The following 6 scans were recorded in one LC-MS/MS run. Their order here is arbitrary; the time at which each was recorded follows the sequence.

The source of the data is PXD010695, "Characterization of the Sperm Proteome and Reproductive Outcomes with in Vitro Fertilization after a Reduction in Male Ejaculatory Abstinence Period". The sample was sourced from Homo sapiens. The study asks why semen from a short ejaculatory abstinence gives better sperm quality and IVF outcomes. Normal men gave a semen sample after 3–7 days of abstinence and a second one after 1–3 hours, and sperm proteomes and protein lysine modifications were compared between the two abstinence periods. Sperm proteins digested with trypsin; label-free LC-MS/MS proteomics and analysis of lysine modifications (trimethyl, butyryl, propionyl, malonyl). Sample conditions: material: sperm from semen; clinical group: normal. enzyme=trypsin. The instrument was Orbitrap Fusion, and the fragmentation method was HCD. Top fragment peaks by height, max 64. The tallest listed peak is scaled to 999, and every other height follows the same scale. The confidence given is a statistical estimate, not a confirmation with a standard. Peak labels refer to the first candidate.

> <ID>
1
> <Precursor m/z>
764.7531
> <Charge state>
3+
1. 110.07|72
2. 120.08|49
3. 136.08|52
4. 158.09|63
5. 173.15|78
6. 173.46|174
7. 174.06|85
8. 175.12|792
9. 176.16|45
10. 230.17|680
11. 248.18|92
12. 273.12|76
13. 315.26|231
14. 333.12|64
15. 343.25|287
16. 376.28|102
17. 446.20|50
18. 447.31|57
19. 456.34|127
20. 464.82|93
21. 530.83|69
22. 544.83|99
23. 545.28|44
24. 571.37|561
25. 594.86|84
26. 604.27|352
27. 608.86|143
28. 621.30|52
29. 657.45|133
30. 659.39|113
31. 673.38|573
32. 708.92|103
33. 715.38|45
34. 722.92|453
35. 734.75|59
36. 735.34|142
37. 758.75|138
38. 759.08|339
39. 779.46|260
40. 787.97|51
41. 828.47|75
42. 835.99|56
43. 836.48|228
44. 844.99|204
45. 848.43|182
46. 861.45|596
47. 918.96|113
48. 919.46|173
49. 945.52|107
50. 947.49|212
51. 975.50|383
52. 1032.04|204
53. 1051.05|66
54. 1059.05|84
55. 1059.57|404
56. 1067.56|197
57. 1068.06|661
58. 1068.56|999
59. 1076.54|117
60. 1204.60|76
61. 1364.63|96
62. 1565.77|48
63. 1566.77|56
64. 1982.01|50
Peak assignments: 175.12 [y1], 230.17 [whole tag], 861.45 [y11++], 673.38 [b7++], 571.37 [b3], 722.92 [b8++], 1059.57 [b13++], 975.50 [y13++], 604.27 [y4-NH3], 759.08 [prec-NH3+++], 343.25 [b1], 779.46 [b9++], 315.26 [a1], 836.48 [b10++], 947.49 [y7], 848.43 [y6], 919.46 [y12++ 13C], 608.86 [b6++], 735.34 [y5], 758.75 [prec-H2O+++], 456.34 [b2], 1076.54 [y8], 918.96 [y12++], 945.52 [b11++], 544.83 [b5++], 1364.63 [y10], 464.82 [b4++], 273.12 [y2-NH3], 1204.60 [y9], 1051.05 [b13-NH3++], 333.12 [NW[Dioxidation] internal], 158.09 [y1-NH3], 621.30 [y4], 446.20 [INW[Dioxidation] internal]
Proposed sequence: [TMT6plex]-ILDK[TMT6plex]C[Carbamidomethyl]QEVINW[Dioxidation]LDR
Chance of being right: 90%
RT (min): 32.2

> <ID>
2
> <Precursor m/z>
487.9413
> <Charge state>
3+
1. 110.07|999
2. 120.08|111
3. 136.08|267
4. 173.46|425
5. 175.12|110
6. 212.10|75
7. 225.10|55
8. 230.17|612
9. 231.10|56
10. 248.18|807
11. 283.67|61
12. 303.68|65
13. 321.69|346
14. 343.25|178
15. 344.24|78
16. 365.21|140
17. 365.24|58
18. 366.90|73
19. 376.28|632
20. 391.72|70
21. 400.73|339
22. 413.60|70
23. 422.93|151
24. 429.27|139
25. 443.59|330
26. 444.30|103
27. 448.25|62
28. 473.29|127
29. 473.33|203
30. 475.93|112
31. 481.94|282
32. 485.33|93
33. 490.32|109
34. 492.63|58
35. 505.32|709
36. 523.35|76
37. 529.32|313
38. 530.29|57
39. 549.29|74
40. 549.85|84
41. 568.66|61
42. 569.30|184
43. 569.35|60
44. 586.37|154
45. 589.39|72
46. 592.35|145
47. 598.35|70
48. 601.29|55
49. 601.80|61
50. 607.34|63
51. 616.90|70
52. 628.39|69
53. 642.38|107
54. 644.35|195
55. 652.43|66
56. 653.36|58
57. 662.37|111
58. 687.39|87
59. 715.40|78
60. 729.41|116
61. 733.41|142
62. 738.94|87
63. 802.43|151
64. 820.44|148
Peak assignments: 110.07 [Imm-H], 505.32 [y2], 376.28 [y1], 230.17 [whole tag], 321.69 [y3++], 400.73 [y5++], 481.94 [prec-H2O+++], 644.35 [b3-H2O], 343.25 [b1], 802.43 [b5-H2O], 820.44 [b5], 733.41 [b4], 365.21 [y4++], 729.41 [y4], 662.37 [b3], 642.38 [y3], 444.30 [b2], 715.40 [b4-H2O], 391.72 [y5-H2O++], 225.10 [SH internal]
Proposed sequence: [TMT6plex]-LTW[Dioxidation]ASHEK[TMT6plex]
Chance of being right: 90%
RT (min): 17.2

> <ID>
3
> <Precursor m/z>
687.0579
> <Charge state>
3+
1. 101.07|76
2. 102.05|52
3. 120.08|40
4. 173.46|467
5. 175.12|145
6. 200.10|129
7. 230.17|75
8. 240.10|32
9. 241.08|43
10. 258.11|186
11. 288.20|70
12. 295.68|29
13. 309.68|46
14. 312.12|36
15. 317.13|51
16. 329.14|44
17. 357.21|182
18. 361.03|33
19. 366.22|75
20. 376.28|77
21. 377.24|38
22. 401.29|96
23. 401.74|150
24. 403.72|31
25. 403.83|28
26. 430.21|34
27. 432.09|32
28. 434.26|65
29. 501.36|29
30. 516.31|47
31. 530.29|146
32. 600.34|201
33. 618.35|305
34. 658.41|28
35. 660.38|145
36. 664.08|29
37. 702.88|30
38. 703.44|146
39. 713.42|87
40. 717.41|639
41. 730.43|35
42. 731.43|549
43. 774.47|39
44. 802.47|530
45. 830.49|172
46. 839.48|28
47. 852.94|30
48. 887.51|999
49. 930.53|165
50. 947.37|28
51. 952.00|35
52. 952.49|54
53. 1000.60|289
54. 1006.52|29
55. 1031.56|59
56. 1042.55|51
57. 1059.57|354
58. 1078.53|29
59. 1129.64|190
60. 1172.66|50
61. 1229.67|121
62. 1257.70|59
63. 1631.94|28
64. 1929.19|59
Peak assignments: 887.51 [y8], 717.41 [y6], 731.43 [b5], 802.47 [b6], 1059.57 [b8], 618.35 [b4], 1000.60 [y9], 600.34 [b4-H2O], 1129.64 [y10], 258.11 [QE internal], 830.49 [y7], 930.53 [b7], 703.44 [a5], 175.12 [y1], 660.38 [y5], 200.10 [AQ internal], 1229.67 [b10], 401.29 [y3], 713.42 [b5-H2O], 101.07 [Imm-Q], 230.17 [whole tag], 288.20 [y2], 434.26 [b2], 1257.70 [y11], 102.05 [Imm-E], 317.13 [GC[Carbamidomethyl]V internal], 1042.55 [b8-NH3], 1172.66 [b9], 329.14 [AQE internal], 120.08 [Imm-F], 774.47 [a6], 377.24 [b1], 430.21 [LGC[Carbamidomethyl]V internal], 240.10 [QE-H2O internal]
Proposed sequence: [TMT6plex]-FGPSLAQELGLGC[Carbamidomethyl]VLIR
Chance of being right: 99%
RT (min): 36.0

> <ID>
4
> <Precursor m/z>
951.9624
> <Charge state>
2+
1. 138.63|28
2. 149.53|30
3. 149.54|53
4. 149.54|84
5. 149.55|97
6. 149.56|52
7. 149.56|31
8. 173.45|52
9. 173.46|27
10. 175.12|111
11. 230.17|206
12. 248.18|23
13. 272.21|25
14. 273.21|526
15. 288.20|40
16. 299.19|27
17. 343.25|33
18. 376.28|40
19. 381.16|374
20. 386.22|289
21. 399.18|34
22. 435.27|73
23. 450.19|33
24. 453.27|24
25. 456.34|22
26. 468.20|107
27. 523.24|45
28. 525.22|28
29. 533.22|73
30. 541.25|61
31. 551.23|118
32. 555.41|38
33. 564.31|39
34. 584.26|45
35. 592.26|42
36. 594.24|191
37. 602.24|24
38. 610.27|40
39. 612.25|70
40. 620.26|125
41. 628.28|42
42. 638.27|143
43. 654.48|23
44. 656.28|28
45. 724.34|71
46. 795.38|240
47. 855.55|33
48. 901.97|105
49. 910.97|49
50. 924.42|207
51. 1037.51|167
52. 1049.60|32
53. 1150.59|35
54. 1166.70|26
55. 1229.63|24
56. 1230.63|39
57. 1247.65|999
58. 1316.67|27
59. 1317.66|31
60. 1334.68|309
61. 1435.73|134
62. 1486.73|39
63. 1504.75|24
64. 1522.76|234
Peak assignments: 1247.65 [y10], 381.16 [b1], 1334.68 [y11], 795.38 [y6], 1522.76 [y13], 924.42 [y7], 230.17 [whole tag], 1037.51 [y8], 638.27 [b4-H2O], 1435.73 [y12], 551.23 [b3-H2O], 175.12 [y1], 468.20 [b2], 435.27 [y3], 724.34 [y5], 541.25 [a3], 628.28 [a4], 288.20 [y2], 564.31 [y4], 1230.63 [y10-NH3], 1150.59 [y9], 450.19 [b2-H2O], 1317.66 [y11-H2O 13C], 656.28 [b4], 1316.67 [y11-H2O], 1504.75 [y13-H2O], 1229.63 [y10-H2O], 453.27 [PLLE internal]
Proposed sequence: [TMT6plex]-C[Trioxidation]STSPLLEAC[Carbamidomethyl]EFLR
Chance of being right: 90%
RT (min): 35.3

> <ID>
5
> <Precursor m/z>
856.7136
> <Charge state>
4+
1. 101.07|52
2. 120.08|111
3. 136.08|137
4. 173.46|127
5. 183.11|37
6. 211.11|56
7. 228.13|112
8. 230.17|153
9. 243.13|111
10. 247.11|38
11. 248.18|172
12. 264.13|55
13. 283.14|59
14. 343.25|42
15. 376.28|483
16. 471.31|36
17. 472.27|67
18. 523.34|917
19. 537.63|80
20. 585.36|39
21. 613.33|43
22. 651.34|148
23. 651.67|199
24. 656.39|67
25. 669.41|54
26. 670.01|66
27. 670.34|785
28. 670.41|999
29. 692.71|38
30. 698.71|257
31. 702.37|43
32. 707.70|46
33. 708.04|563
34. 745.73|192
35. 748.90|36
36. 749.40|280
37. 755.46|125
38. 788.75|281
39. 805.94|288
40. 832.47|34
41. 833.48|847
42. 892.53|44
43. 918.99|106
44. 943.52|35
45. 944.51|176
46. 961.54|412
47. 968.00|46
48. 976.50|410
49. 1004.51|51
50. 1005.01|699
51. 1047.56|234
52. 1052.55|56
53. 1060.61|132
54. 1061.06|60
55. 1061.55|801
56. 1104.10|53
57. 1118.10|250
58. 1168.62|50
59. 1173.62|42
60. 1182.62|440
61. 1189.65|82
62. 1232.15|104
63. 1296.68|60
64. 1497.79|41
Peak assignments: 670.41 [y3], 523.34 [y2], 833.48 [y4], 1061.55 [b17++], 670.34 [b16+++], 1005.01 [b16++], 708.04 [b17+++], 376.28 [y1], 1182.62 [b19++], 961.54 [y5], 976.50 [b15++], 805.94 [b12++], 788.75 [b19+++], 749.40 [b11++], 1118.10 [b18++], 651.67 [b15+++ 13C], 745.73 [b18+++], 944.51 [y5-NH3], 230.17 [whole tag], 651.34 [b15+++], 136.08 [Imm-Y], 1060.61 [y6], 228.13 [VQ internal], 120.08 [Imm-F], 918.99 [b14++], 1232.15 [b20++], 1189.65 [y7], 537.63 [b12+++], 1052.55 [b17-H2O++], 101.07 [Imm-Q], 968.00 [b15-NH3++], 1173.62 [b19-H2O++], 1497.79 [b11]
Proposed sequence: TK[TMT6plex]IQNAVHC[Carbamidomethyl]TDLPEDGLLEVQYFFK[TMT6plex]
Chance of being right: 90%
RT (min): 33.8

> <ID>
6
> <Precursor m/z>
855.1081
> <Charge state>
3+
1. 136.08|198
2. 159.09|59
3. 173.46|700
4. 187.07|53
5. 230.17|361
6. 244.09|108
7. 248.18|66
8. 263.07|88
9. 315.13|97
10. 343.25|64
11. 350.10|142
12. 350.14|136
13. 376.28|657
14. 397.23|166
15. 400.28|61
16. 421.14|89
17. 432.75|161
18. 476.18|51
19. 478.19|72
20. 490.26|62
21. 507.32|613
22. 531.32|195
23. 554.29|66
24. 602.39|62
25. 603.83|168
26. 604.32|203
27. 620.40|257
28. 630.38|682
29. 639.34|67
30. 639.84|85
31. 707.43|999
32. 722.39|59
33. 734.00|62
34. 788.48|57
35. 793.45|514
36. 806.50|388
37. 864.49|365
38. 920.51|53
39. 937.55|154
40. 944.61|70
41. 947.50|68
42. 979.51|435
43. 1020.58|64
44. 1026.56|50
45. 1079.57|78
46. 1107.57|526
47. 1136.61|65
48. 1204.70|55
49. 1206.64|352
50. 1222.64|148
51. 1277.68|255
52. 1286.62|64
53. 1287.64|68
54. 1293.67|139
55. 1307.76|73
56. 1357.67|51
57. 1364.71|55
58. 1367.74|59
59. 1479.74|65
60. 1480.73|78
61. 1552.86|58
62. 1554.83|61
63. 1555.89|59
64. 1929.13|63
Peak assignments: 707.43 [y4], 630.38 [b4], 376.28 [y1], 507.32 [y2], 1107.57 [b8], 793.45 [b5], 979.51 [b7], 806.50 [y5], 864.49 [b6], 230.17 [whole tag], 1206.64 [b9], 620.40 [y3], 1277.68 [b10], 136.08 [Imm-Y], 531.32 [b3], 937.55 [y6], 1222.64 [y9-CH4SO], 350.10 [SDM[Oxidation] internal], 1293.67 [y10-CH4SO], 350.14 [YAN[Deamidated] internal], 244.09 [N[Deamidated]Q internal], 315.13 [AN[Deamidated]Q internal], 421.14 [ASDM[Oxidation] internal], 263.07 [DM[Oxidation] internal], 1079.57 [a8], 478.19 [YAN[Deamidated]Q internal], 1479.74 [b12], 1020.58 [y7-CH4SO], 602.39 [y3-H2O], 400.28 [b2], 1364.71 [b11], 920.51 [y6-NH3], 187.07 [AN[Deamidated] internal], 1357.67 [y10]
Proposed sequence: [TMT6plex]-GLMVYAN[Deamidated]QVASDM[Oxidation]MVSLMK[TMT6plex]
Chance of being right: 95%
RT (min): 35.7